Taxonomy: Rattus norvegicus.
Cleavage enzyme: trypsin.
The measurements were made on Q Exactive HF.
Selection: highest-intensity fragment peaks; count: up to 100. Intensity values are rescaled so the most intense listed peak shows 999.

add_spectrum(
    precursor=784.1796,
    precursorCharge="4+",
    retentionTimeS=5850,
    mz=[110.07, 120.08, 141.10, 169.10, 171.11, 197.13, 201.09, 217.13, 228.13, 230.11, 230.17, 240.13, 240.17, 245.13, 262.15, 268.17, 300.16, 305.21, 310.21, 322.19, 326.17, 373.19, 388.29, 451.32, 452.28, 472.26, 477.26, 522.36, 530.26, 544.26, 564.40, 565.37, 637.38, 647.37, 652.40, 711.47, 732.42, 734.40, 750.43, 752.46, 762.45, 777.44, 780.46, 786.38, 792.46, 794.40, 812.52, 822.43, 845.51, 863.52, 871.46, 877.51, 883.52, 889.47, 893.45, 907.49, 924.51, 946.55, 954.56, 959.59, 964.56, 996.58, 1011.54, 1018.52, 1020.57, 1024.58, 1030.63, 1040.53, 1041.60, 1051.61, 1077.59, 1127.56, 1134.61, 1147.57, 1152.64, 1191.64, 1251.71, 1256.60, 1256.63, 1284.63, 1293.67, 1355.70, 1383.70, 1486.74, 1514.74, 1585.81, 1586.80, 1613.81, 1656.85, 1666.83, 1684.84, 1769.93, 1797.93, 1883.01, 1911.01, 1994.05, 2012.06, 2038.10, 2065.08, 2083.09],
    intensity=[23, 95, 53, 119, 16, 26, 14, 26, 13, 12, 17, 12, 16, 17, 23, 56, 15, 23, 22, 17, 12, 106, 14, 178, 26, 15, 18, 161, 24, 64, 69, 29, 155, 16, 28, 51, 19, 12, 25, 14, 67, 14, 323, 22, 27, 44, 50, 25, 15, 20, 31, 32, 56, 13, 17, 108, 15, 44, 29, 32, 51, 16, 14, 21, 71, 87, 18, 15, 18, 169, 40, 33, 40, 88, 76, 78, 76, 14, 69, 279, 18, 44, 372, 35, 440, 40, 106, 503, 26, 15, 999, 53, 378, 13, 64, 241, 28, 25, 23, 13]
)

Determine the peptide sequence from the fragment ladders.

The 4+ precursor at m/z 784.1796 corresponds to a neutral mass of 3132.689 Da.

In the y series, reading runs from the C-terminus and begins at water plus a proton (19.018):
y1 451.32: +432.30 = K(+304.21)
y2 522.36: +71.04 = A
y3 637.38: +115.02 = D
y5 883.52: +246.14 = a mass that would fit F + V
y6 954.56: +71.04 = A
y7 1051.61: +97.05 = P
MH+ - last y ion: 2082.09 = a gap, left open

We read the b series from the N-terminus, starting from a proton (1.007):
b2 477.26: +476.25 = a mass that would fit D + G, after taking off the terminal +304.21
b 734.40: +257.14 = a mass that would fit R + T
b 871.46: +137.06 = H
b 1018.52: +147.06 = F
b 1147.57: +129.05 = E
b 1284.63: +137.06 = H
b 1383.70: +99.07 = V
b 1514.74: +131.04 = M
b 1613.81: +99.07 = V
b 1684.84: +71.03 = A
b 1797.93: +113.09 = L/I
b 1911.01: +113.08 = L/I
b 2012.06: +101.05 = T
b 2083.09: +71.03 = A

Combined: [476.25][257.14]HFEHVMVALLTAPA[246.14]DAK(tmtpro). These steps give only the mass of each gap. L is written for L/I.

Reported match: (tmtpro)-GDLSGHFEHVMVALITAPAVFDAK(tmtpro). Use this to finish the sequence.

476.25 = (tmtpro)-GD (calculated 476.256)
257.14 = LSG (calculated 257.138)
246.14 = VF (calculated 246.137)
Its calculated mass is 3132.693 Da, and the precursor gives 3132.689.

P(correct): 0.99
Fragment annotation: 110.07 -> immonium H, 120.08 -> immonium F, 141.10 -> int(AP-CO), 169.10 -> int(AP), 171.11 -> int(VA), 240.13 -> int(APA), 268.17 -> int(PAV), 305.21 -> whole tag, 451.32 -> y1, 477.26 -> b2, 522.36 -> y2, 530.26 -> int(PAVFD), 637.38 -> y3, 734.40 -> b5, 871.46 -> b6, 883.52 -> y5, 954.56 -> y6, 1018.52 -> b7, 1051.61 -> y7, 1147.57 -> b8, 1256.63 -> a9, 1284.63 -> b9, 1355.70 -> a10, 1383.70 -> b10, 1486.74 -> a11, 1514.74 -> b11, 1585.81 -> a12, 1613.81 -> b12, 1656.85 -> a13, 1666.83 -> b13-H2O, 1684.84 -> b13, 1769.93 -> a14, 1797.93 -> b14, 1883.01 -> a15, 1911.01 -> b15, 1994.05 -> b16-H2O, 2012.06 -> b16, 2065.08 -> b17-H2O, 2083.09 -> b17
Looks chimeric with: (tmtpro)-VNEM(ox)IIGGGMAFTFLK(tmtpro), charge 3, m/z 784.77; its peaks: 564.40 -> y2, 647.37 -> b3, 711.47 -> y3, 794.40 -> b4, 812.52 -> y4, 907.49 -> b5, 959.59 -> y5, 1020.57 -> b6, 1030.63 -> y6, 1077.59 -> b7, 1134.61 -> b8, 1191.64 -> b9